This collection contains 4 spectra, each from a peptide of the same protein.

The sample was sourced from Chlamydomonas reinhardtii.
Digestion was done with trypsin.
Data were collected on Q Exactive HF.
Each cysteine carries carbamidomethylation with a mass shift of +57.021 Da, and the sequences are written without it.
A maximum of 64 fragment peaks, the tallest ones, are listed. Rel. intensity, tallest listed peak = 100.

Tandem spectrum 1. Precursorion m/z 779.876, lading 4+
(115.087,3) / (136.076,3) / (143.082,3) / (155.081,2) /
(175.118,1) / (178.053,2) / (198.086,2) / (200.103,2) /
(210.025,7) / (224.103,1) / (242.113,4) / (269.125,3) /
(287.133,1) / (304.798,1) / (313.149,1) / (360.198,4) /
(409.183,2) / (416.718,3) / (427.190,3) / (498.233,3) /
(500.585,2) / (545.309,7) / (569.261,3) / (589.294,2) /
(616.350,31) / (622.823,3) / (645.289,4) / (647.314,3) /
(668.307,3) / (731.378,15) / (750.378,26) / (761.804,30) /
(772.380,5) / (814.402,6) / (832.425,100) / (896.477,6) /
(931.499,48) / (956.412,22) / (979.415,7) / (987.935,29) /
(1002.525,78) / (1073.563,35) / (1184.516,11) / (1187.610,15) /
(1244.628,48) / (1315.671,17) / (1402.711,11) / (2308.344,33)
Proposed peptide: AAGSADGNTFHSPLYAGPSAGNAAVTDAGKGQR
Match probability: 99%
Other possibilities: nothing close
Explained peaks:
ion	m/z
y1	175.118
y3	360.198
y5	545.309
y6	616.350
y7	731.378
y8	832.425
y8^2	416.718
y9	931.499
y10	1002.525
y11	1073.563
y12	1187.610
y13	1244.628
y13^2	622.823
y14	1315.671
y15	1402.711
y16^2	750.378
y16^3	500.585
y18^2	814.402
b2	143.082
b3	200.103
b4	287.133
b4-H2O	269.125
a2	115.087
internal GP	155.081
internal GPS-H2O	224.103
internal GPS	242.113
internal AGPS	313.149
internal PSAGN	427.190
internal PSAGNA	498.233
imm(Y)	136.076

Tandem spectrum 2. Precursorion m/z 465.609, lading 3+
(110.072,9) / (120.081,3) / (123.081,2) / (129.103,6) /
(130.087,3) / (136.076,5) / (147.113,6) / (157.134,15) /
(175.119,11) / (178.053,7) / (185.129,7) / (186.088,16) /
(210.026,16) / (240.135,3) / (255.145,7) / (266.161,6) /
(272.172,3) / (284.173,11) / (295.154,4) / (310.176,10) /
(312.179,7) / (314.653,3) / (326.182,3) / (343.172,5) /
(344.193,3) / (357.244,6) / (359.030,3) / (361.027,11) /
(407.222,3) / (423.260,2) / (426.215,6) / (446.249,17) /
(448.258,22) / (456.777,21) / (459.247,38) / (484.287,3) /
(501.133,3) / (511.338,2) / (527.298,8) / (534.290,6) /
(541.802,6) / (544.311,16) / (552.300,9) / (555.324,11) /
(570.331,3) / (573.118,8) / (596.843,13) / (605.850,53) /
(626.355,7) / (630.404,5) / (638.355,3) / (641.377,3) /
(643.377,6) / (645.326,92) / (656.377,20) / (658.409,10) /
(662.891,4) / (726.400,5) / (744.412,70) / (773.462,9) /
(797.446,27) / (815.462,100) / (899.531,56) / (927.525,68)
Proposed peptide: ALADRVITASLHK
Match probability: 99%
Other possibilities: nothing close
Explained peaks:
ion	m/z
y1	147.113
y2	284.173
y4	484.287
y5	555.324
y6	656.377
y10^2	570.331
y11^2	605.850
b2	185.129
b5	527.298
b6	626.355
y1-H2O	129.103
y1-NH3	130.087
y2-H2O	266.161
y6-H2O	638.355
y11-H2O^2	596.843
b5-H2O^2	255.145
a2	157.134
imm(H)	110.072

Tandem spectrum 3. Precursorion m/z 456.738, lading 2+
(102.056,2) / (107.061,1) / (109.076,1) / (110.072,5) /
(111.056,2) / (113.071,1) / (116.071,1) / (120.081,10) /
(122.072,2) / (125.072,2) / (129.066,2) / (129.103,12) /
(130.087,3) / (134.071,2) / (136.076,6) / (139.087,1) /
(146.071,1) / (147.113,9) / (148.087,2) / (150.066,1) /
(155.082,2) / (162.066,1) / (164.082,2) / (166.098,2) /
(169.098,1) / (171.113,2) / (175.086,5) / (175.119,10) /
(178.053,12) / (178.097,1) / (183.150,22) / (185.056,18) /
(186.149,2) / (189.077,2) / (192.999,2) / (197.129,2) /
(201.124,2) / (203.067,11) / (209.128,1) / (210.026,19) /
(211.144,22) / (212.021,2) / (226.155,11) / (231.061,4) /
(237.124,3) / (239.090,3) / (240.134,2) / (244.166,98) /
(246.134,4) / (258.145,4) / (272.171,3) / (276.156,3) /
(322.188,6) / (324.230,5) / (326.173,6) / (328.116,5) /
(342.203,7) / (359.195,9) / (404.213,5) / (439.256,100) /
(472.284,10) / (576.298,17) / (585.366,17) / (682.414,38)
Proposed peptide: DDPIIDPK
Match probability: 99%
Other possibilities: nothing close
Explained peaks:
ion	m/z
y1	147.113
y2	244.166
y3	359.195
y4	472.284
y5	585.366
y6	682.414
b2	231.061
b3	328.116
y1-H2O	129.103
y1-NH3	130.087
y2-H2O	226.155
a2	203.067
internal PII	324.230
internal DPI	326.173
internal IID	342.203
internal DPII	439.256

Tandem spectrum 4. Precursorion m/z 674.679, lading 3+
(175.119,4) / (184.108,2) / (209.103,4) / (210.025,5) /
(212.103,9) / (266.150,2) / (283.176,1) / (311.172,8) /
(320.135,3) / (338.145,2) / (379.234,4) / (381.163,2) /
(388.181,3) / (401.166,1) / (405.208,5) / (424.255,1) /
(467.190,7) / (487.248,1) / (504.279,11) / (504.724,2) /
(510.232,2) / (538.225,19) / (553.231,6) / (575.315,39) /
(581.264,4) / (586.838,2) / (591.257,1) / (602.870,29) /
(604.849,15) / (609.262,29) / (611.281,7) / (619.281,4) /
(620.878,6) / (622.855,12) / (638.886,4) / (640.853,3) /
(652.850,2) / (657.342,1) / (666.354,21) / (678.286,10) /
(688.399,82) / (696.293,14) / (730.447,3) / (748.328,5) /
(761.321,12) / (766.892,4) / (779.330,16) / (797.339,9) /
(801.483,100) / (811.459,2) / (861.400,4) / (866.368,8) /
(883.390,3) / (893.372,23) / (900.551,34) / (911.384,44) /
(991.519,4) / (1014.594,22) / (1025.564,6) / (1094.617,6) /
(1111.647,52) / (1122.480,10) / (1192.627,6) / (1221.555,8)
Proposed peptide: HAEEAASTNPNVILAVTER
Match probability: 99%
Other possibilities: nothing close
Explained peaks:
ion	m/z
y1	175.119
y3	405.208
y4	504.279
y5	575.315
y6	688.399
y7	801.483
y8	900.551
y9	1014.594
y10	1111.647
b2	209.103
b3	338.145
b4	467.190
b5	538.225
b6	609.262
b7	696.293
b8	797.339
b9	911.384
b10^2	504.724
b11	1122.480
b12	1221.555
b12^2	611.281
y3-NH3	388.181
y4-NH3	487.248
y10-NH3	1094.617
b3-H2O	320.135
b6-H2O	591.257
b7-H2O	678.286
b8-H2O	779.330
b9-H2O	893.372
b11-NH3^2	553.231
a5	510.232
a6	581.264
a9	883.390
internal NP-CO	184.108
internal NP	212.103
internal PNV	311.172
internal AEEA	401.166
internal PNVI	424.255

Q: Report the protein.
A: AB hydrolase-1 domain-containing protein (CHLRE_12g532200v5, A0A2K3D4X5).

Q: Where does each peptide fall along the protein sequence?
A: AAGSADGNTFHSPLYAGPSAGNAAVTDAGKGQR (45-77), ALADRVITASLHK (322-334), DDPIIDPK (409-416), HAEEAASTNPNVILAVTER (420-438).

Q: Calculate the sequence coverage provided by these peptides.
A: 73/668 residues (11%).